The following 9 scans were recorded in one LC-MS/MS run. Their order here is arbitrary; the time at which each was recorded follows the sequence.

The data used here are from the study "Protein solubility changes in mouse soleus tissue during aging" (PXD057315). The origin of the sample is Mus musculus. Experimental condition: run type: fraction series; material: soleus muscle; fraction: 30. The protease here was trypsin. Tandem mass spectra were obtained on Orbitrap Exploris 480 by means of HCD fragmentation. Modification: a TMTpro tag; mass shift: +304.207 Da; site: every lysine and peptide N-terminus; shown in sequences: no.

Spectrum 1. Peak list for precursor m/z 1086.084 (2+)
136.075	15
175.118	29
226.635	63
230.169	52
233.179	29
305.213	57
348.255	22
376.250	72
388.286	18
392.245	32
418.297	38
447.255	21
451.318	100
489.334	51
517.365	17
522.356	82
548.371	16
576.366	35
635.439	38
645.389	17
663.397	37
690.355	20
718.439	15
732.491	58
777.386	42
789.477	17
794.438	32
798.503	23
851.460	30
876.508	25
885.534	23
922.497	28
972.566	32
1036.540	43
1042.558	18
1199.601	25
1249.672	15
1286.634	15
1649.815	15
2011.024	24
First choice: ALSSMGANYSSYLAK - 99%
Matched peaks:
y1 +K	451.318
y2 +A	522.356
y3 +L	635.439
y4 +Y	798.503
y5 +S	885.534
y6 +S	972.566
y8 +NY	1249.672
b1 +A	376.250
b2 +L	489.334
b3 +S	576.366
b4 +S	663.397
b5 +M	794.438
b6 +G	851.460
b7 +A	922.497
b8 +N	1036.540
b9 +Y	1199.601
b10 +S	1286.634
b13 +SYL	1649.815
b4-H2O	645.389
a1	348.255
a3	548.371
Y immonium	136.075
whole tag	305.213
Retention time: 90.1 min

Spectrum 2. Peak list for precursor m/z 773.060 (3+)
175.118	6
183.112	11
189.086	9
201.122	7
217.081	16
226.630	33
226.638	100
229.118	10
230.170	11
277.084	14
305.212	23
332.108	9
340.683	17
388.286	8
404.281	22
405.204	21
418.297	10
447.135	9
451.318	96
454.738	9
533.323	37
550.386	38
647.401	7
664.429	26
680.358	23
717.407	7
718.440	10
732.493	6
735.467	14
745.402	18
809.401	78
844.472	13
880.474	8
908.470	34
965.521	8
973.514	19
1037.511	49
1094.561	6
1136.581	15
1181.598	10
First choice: VEM[Oxidation]EVEVSEDDANVK - 99%
Matched peaks:
y1 +K	451.318
y2 +V	550.386
y3 +N	664.429
y4 +A	735.467
y6 +DD	965.521
y7 +E	1094.561
y8 +S	1181.598
b1 +V	404.281
b2 +E	533.323
b3 +M[Oxidation]	680.358
b4 +E	809.401
b5 +V	908.470
b6 +E	1037.511
b7 +V	1136.581
y3-NH3	647.401
y4-NH3	718.440
b4-CH4SO	745.402
b5-CH4SO	844.472
b6-CH4SO	973.514
a5	880.474
internal-SE-CO	189.086
internal-EV-CO	201.122
internal-SE	217.081
internal-EV	229.118
internal-EM[Oxidation]	277.084
internal-SED	332.108
internal-SEDD	447.135
whole tag	305.212
Retention time: 86.0 min

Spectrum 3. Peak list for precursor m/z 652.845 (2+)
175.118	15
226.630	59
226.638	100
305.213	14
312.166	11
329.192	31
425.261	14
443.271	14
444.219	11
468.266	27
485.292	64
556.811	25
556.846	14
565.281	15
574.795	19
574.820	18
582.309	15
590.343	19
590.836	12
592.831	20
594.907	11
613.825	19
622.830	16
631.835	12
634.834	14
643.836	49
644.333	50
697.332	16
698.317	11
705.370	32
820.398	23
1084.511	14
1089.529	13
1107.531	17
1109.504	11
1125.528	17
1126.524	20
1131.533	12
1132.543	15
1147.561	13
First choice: GLDDDRGPR - 98%
Matched peaks:
y1 +R	175.118
y3 +GP	329.192
y4 +R	485.292
b3 +GLD	590.343
b4 +D	705.370
b5 +D	820.398
y3-NH3	312.166
y4-NH3	468.266
y5-H2O	582.309
y6-H2O	697.332
y6-NH3	698.317
precursor-H2O 2+	643.836
precursor-NH3 2+	644.333
whole tag	305.213
Retention time: 13.7 min

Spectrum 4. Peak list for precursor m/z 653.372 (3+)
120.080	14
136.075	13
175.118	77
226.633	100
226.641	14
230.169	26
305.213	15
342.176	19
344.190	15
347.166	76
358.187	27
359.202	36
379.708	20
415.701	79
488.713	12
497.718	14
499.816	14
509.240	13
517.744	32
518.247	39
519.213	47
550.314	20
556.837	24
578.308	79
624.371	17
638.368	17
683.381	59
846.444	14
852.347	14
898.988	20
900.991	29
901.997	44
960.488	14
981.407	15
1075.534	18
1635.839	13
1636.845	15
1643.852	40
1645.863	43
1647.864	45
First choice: FKNNYPVQPSR - 99%
Matched peaks:
y1 +R	175.118
y3 +PS	359.202
y6 +PVQ	683.381
y7 +Y	846.444
y8 +N	960.488
b3 2+ +FKN	499.816
b4 2+ +N	556.837
b5 2+ +Y	638.368
y3-NH3	342.176
F immonium	120.080
Y immonium	136.075
whole tag	305.213
Likely interfering peptide: SGEHDFGAAFDGDGDR/3 at m/z 652.96, with y3 347.166, y5 519.213, b3 578.308, y8 852.347
Retention time: 53.5 min

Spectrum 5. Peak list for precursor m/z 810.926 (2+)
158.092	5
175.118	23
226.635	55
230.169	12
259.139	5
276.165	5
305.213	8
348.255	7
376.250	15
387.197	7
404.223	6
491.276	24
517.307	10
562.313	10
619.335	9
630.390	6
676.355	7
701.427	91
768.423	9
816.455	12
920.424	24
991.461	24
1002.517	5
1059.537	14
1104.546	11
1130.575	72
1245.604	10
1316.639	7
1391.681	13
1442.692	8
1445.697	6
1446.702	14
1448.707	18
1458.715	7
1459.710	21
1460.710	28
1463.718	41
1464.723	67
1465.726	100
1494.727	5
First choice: ADAGGEDAILQTR - 99%
Matched peaks:
y1 +R	175.118
y2 +T	276.165
y3 +Q	404.223
y4 +L	517.307
y5 +I	630.390
y6 +A	701.427
y7 +D	816.455
y9 +GE	1002.517
y10 +G	1059.537
y11 +A	1130.575
y12 +D	1245.604
b1 +A	376.250
b2 +D	491.276
b3 +A	562.313
b4 +G	619.335
b5 +G	676.355
b7 +ED	920.424
b8 +A	991.461
b9 +I	1104.546
y1-NH3	158.092
y2-NH3	259.139
y3-NH3	387.197
a1	348.255
whole tag	305.213
Retention time: 60.5 min

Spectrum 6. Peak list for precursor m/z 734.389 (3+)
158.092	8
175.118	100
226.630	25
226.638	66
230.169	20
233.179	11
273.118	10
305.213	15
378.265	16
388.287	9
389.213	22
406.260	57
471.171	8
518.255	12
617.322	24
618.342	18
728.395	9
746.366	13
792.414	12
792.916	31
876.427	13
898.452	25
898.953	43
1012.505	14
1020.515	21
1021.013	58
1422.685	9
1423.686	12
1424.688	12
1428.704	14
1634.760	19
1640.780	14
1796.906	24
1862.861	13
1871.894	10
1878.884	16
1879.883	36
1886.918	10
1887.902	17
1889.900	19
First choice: TPDEEFKEVEVDR - 99%
Matched peaks:
y1 +R	175.118
y3 +VD	389.213
y4 +E	518.255
y5 +V	617.322
y6 +E	746.366
y10 2+	792.414
y12 2+ +PD	898.452
b1 +T	406.260
b3 +PD	618.342
b5 +EE	876.427
b7 2+ +FK	728.395
b8 2+ +E	792.916
y1-NH3	158.092
y2-NH3	273.118
a1	378.265
internal-PDEE	471.171
whole tag	305.213
y12 2+ M+1	898.953
Retention time: 78.8 min

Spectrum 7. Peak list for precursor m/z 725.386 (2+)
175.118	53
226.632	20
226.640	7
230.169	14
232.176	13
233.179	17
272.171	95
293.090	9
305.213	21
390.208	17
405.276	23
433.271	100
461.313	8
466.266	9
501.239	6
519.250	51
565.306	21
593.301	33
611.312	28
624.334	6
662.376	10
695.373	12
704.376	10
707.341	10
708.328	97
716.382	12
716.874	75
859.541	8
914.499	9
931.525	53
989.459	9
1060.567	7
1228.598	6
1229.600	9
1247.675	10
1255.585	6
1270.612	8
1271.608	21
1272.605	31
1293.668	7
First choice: RQVQDESQR - 98%
Matched peaks:
y1 +R	175.118
y3 +SQ	390.208
y4 +E	519.250
y8	989.459
b1 +R	461.313
b5	931.525
b5 2+	466.266
b6 +E	1060.567
y4-H2O	501.239
b5-NH3	914.499
precursor-H2O 2+	716.382
precursor-NH3 2+	716.874
whole tag	305.213
Retention time: 9.6 min

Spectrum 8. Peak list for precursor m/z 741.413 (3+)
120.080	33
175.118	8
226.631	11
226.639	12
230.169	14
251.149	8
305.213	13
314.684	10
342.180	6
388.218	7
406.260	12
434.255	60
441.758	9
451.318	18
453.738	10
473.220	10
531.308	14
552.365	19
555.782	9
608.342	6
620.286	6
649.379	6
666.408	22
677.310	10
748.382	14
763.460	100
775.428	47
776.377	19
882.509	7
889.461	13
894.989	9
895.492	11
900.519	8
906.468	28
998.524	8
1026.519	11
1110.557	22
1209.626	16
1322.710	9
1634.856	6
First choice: EPPFMFGVLHPNTK - 99%
Matched peaks:
y1 +K	451.318
y2 +T	552.365
y3 +N	666.408
y4 +P	763.460
y5 +H	900.519
y13 2+	894.989
b1 +E	434.255
b2 +P	531.308
b4 +PF	775.428
b5 +M	906.468
b7 +FG	1110.557
b8 +V	1209.626
b9 +L	1322.710
y3-NH3	649.379
y5-H2O	882.509
y5-H2O 2+	441.758
a1	406.260
internal-LH	251.149
internal-PPF	342.180
internal-PPFM	473.220
internal-PPFMF	620.286
internal-PPFMFG	677.310
F immonium	120.080
whole tag	305.213
y13 2+ M+1	895.492
Retention time: 90.1 min

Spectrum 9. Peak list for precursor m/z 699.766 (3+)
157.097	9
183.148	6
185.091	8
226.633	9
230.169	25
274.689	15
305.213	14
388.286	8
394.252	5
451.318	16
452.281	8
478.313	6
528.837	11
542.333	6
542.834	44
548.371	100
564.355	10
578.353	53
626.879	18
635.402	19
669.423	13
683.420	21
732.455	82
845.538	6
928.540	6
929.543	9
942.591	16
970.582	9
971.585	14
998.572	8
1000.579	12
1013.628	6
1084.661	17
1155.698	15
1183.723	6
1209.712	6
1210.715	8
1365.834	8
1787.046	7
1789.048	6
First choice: FKAEAPLPSPK - 99%
Matched peaks:
y1 +K	451.318
y2 +P	548.371
y2 2+	274.689
y3 +S	635.402
y4 +P	732.455
y5 +L	845.538
y6 +P	942.591
y7 +A	1013.628
b1 +F	452.281
b3 2+ +KA	478.313
b4 +E	1084.661
b4 2+	542.834
b5 +A	1155.698
b5 2+	578.353
b6 2+ +P	626.879
b7 +L	1365.834
b7 2+	683.420
internal-PS-CO	157.097
internal-PS	185.091
whole tag	305.213
Retention time: 86.0 min